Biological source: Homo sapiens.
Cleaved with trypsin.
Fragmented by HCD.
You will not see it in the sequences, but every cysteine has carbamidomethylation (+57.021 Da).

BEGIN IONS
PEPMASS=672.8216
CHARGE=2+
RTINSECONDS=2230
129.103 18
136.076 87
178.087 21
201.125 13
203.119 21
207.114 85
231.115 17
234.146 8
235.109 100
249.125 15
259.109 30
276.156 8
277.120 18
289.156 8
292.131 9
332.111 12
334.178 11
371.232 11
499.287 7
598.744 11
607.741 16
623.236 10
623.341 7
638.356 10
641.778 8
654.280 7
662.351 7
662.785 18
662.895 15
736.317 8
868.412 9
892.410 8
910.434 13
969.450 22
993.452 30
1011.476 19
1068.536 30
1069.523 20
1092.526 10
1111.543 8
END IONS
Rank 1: [Acetyl]-YAVTDDYQLSK
Confidence in the match: very strong, 99%
Modifications: acetylation on the N-terminus
Formula: C60H89N13O22
Calculated monoisotopic mass: 1343.6245 Da
Explained intensity: 36%
Cleavages seen: 5 of 10
Fragment matches: 234.146 = y2 +SK; 638.356 = y5 +YQL; 868.412 = y7 +DD; 969.450 = y8 +T; 1068.536 = y9 +V; 277.120 = b2 +[Acetyl]-YA; 129.103 = y1-H2O; 259.109 = b2-H2O; 178.087 = a1; 249.125 = a2; 332.111 = TDD internal; 136.076 = Y immonium